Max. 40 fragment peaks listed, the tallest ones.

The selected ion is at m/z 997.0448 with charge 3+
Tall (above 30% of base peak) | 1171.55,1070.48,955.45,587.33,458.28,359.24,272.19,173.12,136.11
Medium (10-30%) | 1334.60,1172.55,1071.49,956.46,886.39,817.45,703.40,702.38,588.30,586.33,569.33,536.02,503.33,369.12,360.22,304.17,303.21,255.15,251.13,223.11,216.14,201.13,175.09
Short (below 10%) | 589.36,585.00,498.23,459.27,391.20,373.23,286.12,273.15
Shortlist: none found
Precursor neutral mass: 2988.113 Da

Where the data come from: The sample derives from Mus musculus. The experiment used Orbitrap Fusion Lumos as its mass spectrometer. Fragment masses are of low resolution, good to about 0.5 m/z.